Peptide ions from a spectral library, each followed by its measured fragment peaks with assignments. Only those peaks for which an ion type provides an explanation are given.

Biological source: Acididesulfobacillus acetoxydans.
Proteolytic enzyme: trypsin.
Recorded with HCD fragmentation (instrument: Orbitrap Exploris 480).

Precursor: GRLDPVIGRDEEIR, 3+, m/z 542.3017
* 158.094: 3 [y1-NH3]
* 175.120: 18 [y1]
* 197.104: 7 [b2-NH3]
* 214.130: 3 [b2]
* 288.204: 36 [y2]
* 417.246: 5 [y3]
* 442.243: 57 [b4]
* 536.292: 3 [precursor-H2O^3+]
* 536.627: 4 [precursor-NH3^3+]
* 539.296: 7 [b5]
* 540.301: 7 [b10^2+]
* 546.294: 6 [y4]
* 583.816: 3 [y10-NH3^2+]
* 592.329: 100 [y10^2+]
* 604.821: 5 [b11^2+]
* 638.365: 13 [b6]
* 649.846: 6 [y11^2+]
* 661.322: 4 [y5]
* 669.348: 45 [b12^2+]
* 706.383: 11 [y12^2+]
* 725.890: 6 [b13^2+]
* 857.419: 9 [y7-NH3]
* 970.501: 6 [y8-NH3]
Assignment confidence: confident, 99%